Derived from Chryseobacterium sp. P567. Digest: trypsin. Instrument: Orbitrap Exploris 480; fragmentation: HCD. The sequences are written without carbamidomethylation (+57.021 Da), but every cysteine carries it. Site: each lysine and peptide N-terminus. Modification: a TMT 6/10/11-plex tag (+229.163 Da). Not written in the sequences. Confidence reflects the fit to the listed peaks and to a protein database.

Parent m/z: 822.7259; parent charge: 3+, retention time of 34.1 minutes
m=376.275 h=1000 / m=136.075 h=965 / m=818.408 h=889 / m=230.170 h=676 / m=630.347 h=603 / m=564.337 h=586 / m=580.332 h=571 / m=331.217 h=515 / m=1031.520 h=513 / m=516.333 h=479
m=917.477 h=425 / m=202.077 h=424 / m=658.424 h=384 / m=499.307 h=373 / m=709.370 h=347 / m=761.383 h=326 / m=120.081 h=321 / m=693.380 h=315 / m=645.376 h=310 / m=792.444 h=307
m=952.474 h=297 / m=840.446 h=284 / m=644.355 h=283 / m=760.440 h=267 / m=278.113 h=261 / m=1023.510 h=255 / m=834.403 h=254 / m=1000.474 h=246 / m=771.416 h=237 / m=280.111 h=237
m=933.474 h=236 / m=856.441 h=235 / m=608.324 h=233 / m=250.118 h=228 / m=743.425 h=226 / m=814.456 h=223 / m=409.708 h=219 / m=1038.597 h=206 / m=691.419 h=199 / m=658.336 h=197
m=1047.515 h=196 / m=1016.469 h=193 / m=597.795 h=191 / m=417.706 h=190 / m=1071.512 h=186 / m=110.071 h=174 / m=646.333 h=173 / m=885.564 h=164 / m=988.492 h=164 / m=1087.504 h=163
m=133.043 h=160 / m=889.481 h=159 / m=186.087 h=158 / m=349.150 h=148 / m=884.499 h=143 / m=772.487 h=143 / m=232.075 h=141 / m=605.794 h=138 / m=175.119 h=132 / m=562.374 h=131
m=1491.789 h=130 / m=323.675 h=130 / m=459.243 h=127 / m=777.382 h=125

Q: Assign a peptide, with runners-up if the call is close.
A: TPAMMGVNYGQACFEGM[Oxidation]K
Reliability: 98%

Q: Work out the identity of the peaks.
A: [(376.275, "y1+"), (136.075, "Y immonium"), (818.408, "b6+"), (230.170, "cleaved tag"), (630.347, "b4+"), (580.332, "y3+"), (331.217, "b1+"), (1031.520, "b8+"), (516.333, "y3-CH4SO+"), (917.477, "b7+"), (499.307, "b3+"), (709.370, "y4+"), (761.383, "b5+"), (120.081, "F immonium"), (645.376, "y4-CH4SO+"), (792.444, "y5-CH4SO+"), (952.474, "y6-CH4SO+"), (1023.510, "y7-CH4SO+"), (856.441, "y5+"), (1016.469, "y6+"), (1087.504, "y7+"), (133.043, "C(cam) immonium"), (889.481, "a7+"), (349.150, "internal YGQ")]

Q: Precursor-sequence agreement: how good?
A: The calculated m/z equals 822.7279; accordingly, the error equals -2.4 ppm.